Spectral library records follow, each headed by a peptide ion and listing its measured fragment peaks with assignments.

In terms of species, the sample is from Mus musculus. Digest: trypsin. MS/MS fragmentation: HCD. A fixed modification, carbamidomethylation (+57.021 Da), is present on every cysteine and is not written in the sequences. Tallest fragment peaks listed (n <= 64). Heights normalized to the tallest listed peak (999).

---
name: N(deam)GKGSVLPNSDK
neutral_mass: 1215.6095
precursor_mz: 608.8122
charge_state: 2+
moz: [101.072,101.108,110.072,126.092,129.066,129.103,130.087,131.082,133.061,136.076,141.102,143.118,147.113,167.082,168.113,173.129,184.109,185.092,186.124,193.097,196.842,197.129,204.135,212.103,225.043,226.119,230.114,235.145,237.124,239.095,244.129,260.198,261.156,262.140,265.130,283.140,299.135,301.151,329.710,340.162,349.172,358.173,397.138,414.162,432.173,445.204,446.186,463.216,485.307,542.257,543.241,544.275,560.268,564.817,655.339,657.360,657.880,658.389,673.354,772.418,795.445,859.451,869.436,916.475]
relInt: [102,16,129,64,51,999,183,65,16,154,26,16,206,18,21,21,28,18,136,16,18,16,24,115,19,55,56,20,104,22,51,17,17,58,25,120,51,19,21,44,53,26,20,101,16,19,34,25,16,44,97,27,513,21,18,25,19,22,124,27,17,52,19,198]
assignment: [null,"K immonium",null,null,null,"y1-H2O+","y1-NH3+",null,null,null,null,null,"y1+",null,null,null,"internal PN-CO",null,"internal GK",null,null,null,null,"internal PN",null,null,null,null,null,null,"y2-H2O+",null,null,"y2+",null,"b3-H2O+","internal PNS","b3+",null,"b4-H2O+","y3+","b4+",null,"internal PNSD",null,"b5+","y4-NH3+","y4+",null,"y5-H2O+","y5-NH3+","b6+","y5+",null,"y6-H2O+","b7+",null,null,"y6+","y7+",null,"y8+",null,"y9+"]
ID confidence: 99%

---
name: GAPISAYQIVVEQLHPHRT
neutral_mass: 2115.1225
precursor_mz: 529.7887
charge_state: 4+
moz: [101.071,102.055,110.072,120.081,129.066,129.102,130.087,136.076,147.113,171.149,181.098,183.113,183.149,185.165,197.129,199.144,199.180,201.124,211.144,213.160,214.155,226.119,229.118,235.119,240.098,251.151,258.109,276.167,280.166,292.129,298.176,322.140,324.172,341.218,351.203,357.177,369.213,391.221,409.231,413.226,435.740,450.199,470.262,493.250,500.259,504.282,509.265,510.279,532.277,549.303,558.800,569.330,579.326,607.320,608.333,647.337,660.336,664.878,706.391,760.423,773.417,888.481,1017.523,1116.593]
relInt: [475,36,297,94,228,110,56,619,82,158,50,40,392,136,62,95,37,94,113,106,48,61,77,60,56,38,86,110,70,137,163,42,53,55,150,131,226,40,76,68,45,46,43,59,65,120,103,999,124,97,196,54,71,56,168,270,173,48,53,140,40,110,129,75]
assignment: ["a2+","y1-H2O+","H immonium",null,"b2+",null,null,"Y immonium",null,"internal VV-CO",null,"internal IS-H2O","internal PI-CO","internal IV-CO",null,"internal VV",null,"internal IS","internal PI","internal IV",null,"b3+","internal VE","internal HP","internal EQ-H2O","internal LH","internal EQ","y2+","internal PIS-H2O","internal YQ","internal PIS","internal SAY","y5++","internal QIV",null,"internal VEQ","internal APIS","internal PHR",null,"y3+","y7-H2O++","internal SAYQ","internal VEQL","y4-NH3+","y8-H2O++","internal YQIV","y8++","y4+","internal PISAY",null,"y9++",null,null,null,"y10++","y5+","b7+","y11++",null,"y6+",null,"y7+","y8+","y9+"]
ID confidence: 99%

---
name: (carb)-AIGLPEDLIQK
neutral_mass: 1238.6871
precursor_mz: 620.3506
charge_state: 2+
moz: [101.071,111.044,113.060,115.050,120.081,129.066,129.102,130.086,131.070,133.086,137.060,143.118,147.113,155.070,157.134,169.134,171.113,177.112,185.129,197.129,199.108,200.139,202.082,218.150,227.103,228.134,239.150,240.098,240.134,242.150,243.134,257.161,258.108,258.145,275.171,285.156,314.171,315.166,319.140,325.187,332.193,342.129,353.182,355.234,371.192,388.255,389.214,421.734,427.219,455.213,466.266,501.339,536.283,540.303,568.297,607.320,616.366,625.320,696.355,736.361,745.408,842.461,849.446,1012.567]
relInt: [70,61,34,105,103,106,128,69,35,494,38,41,125,54,110,168,66,104,91,74,51,143,36,54,105,699,67,146,37,299,64,90,91,141,114,999,41,34,41,51,41,458,209,44,74,115,125,119,190,484,62,96,88,138,144,109,77,35,59,74,54,456,144,68]
assignment: ["Q immonium",null,null,"b1+",null,null,"y1-H2O+","y1-NH3+",null,null,null,null,"y1+",null,null,null,null,null,null,null,null,"a2+",null,null,null,"b2+",null,null,null,null,null,"a3+",null,"y2-NH3+","y2+","b3+",null,null,null,null,null,"internal PED",null,"internal LIQ",null,"y3+",null,"y7++",null,"internal LPED",null,"y4+",null,null,"internal PEDLI",null,"y5+",null,"internal PEDLIQ",null,"y6+","y7+",null,"y9+"]
ID confidence: 85%

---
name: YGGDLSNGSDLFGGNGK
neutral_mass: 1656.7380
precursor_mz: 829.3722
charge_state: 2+
moz: [119.050,120.081,126.055,127.039,129.103,130.065,130.087,136.076,138.055,145.050,147.113,159.092,168.066,186.076,186.124,193.097,201.124,204.087,204.134,214.119,221.092,229.119,230.078,230.150,233.092,249.160,258.145,261.159,277.155,278.114,283.140,289.155,301.151,315.167,318.177,331.141,340.162,343.161,347.136,348.119,358.173,375.199,393.141,397.184,414.209,415.194,430.194,432.220,445.136,461.203,478.229,562.263,579.289,692.374,807.399,894.430,951.453,1048.469,1065.502,1135.505,1152.526,1204.645,1445.780,1446.777]
relInt: [42,167,316,81,296,44,130,999,376,45,185,44,196,84,84,84,185,328,167,81,311,87,199,82,96,108,83,43,41,201,85,75,112,174,165,43,99,123,62,130,44,182,573,86,72,132,71,768,73,91,147,78,509,237,149,158,325,94,186,111,272,116,69,75]
assignment: [null,"F immonium",null,null,"y1-H2O+",null,"y1-NH3+","Y immonium",null,null,"y1+",null,null,null,"y2-H2O+","a2+","internal LS",null,"y2+",null,"b2+","internal DL","internal GGD",null,null,null,null,"internal LF",null,"b3+",null,null,"y3-NH3+","internal LSN","y3+",null,null,"internal GGDL",null,null,"y4-NH3+","y4+","b4+",null,null,"y5-NH3+","internal DLSN","y5+",null,null,null,"y6-NH3+","y6+","y7+","y8+","y9+","y10+","y11-NH3+","y11+","y12-NH3+","y12+",null,null,null]
ID confidence: 90%